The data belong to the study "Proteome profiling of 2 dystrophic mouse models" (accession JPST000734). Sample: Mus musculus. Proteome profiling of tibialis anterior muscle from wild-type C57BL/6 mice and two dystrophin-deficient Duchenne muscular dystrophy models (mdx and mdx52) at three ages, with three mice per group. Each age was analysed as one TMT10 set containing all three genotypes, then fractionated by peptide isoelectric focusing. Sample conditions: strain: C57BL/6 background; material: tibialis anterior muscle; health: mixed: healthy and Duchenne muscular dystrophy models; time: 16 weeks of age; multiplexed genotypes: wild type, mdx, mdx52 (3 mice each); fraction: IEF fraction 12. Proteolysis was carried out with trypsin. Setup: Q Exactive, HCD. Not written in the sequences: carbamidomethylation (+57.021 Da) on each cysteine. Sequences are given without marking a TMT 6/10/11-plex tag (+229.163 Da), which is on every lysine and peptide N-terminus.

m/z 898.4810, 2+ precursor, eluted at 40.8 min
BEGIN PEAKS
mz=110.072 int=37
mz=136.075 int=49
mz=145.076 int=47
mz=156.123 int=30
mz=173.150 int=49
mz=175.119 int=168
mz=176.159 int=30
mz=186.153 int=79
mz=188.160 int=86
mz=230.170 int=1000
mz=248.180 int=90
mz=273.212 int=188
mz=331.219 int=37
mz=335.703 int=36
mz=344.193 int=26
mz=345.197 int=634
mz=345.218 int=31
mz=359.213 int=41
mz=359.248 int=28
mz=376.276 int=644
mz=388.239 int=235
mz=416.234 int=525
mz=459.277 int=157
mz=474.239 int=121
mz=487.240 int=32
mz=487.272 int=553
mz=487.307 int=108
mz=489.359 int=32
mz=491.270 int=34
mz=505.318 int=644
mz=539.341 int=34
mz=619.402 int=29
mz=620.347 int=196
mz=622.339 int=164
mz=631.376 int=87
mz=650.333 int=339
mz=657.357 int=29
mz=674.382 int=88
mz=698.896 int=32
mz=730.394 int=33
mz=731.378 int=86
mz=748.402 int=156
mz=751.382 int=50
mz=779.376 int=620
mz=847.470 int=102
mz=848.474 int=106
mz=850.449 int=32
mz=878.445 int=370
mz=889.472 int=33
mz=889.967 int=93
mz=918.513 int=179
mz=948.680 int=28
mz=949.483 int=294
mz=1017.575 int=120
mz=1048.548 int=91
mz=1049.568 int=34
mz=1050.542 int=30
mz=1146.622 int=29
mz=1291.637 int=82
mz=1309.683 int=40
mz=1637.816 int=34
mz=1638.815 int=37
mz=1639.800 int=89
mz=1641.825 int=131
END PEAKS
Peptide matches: {"DAAYEVAVQDEK": "very high, 99%"}
PTMs: only the fixed ones
Formula: C73[13C]8H128N16[15N]2O27
Share of listed intensity explained: 81%
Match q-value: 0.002
Stretches of unproven order: none
Fragment annotation:
136.075	imm Y
230.170	cleaved tag
345.197	b1
359.248	y1-NH3
376.276	y1
388.239	a2
416.234	b2
459.277	a3
487.272	b3
487.307	y2-H2O
505.318	y2
620.347	y3
622.339	a4
650.333	b4
730.394	y4-H2O
731.378	y4-NH3
748.402	y4
751.382	a5
779.376	b5
847.470	y5
848.474	y5 iso1
850.449	a6
878.445	b6
889.472	precursor-H2O^2+
889.967	precursor-NH3^2+
918.513	y6
949.483	b7
1017.575	y7
1048.548	b8
1146.622	y8
1291.637	b10
1309.683	y9